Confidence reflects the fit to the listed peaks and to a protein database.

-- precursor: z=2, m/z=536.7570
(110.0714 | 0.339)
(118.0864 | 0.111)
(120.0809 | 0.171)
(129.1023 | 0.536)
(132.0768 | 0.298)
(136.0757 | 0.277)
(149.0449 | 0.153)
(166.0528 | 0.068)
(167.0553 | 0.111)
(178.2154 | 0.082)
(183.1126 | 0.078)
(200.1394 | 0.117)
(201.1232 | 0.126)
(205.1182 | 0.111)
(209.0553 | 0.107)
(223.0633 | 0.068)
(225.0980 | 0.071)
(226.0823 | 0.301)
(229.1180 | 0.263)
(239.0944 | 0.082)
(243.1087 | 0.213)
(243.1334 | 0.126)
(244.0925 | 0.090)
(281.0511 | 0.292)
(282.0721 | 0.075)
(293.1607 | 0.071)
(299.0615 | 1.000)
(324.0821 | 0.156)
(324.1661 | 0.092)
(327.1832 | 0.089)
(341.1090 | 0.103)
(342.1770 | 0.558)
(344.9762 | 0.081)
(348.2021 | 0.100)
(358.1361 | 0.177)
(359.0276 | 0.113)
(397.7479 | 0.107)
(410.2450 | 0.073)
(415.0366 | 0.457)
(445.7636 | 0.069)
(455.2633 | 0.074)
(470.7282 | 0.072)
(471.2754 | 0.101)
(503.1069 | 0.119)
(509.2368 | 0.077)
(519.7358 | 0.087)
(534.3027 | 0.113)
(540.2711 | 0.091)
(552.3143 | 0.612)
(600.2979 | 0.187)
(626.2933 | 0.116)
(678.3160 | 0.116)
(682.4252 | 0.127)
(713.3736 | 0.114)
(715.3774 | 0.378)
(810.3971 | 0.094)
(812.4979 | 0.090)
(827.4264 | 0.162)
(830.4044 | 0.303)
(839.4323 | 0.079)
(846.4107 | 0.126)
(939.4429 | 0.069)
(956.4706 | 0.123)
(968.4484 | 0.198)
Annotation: 110.07 = immonium H | 118.09 = y1 | 136.08 = immonium Y | 205.12 = y2 | 225.10 = b2-H2O | 226.08 = b2-NH3 | 243.11 = b2 | 324.17 = y3-H2O | 341.11 = b3-NH3 | 342.18 = y3 | 348.20 = int(PIH) | 358.14 = b3 | 455.26 = y4 | 470.73 = y8-H2O++ | 534.30 = y5-H2O | 552.31 = y5 | 715.38 = y6 | 830.40 = y7
Candidate peptides:
- NQDYPIHSV (confident)
Error: +0.9 ppm
Bond coverage: 7 of 8
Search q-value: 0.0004
Neutral mass: 1071.499 Da
Order not fixed by the main ion series: N1-Q2

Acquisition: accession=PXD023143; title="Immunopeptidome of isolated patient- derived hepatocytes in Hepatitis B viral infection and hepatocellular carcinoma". Origin (species): Homo sapiens. Recorded for this sample: extract: HLA-I bound peptides (immunoprecipitation). The peptides were not produced by a protease digestion step. Fragmentation was carried out by HCD, with Orbitrap Fusion Lumos as the instrument.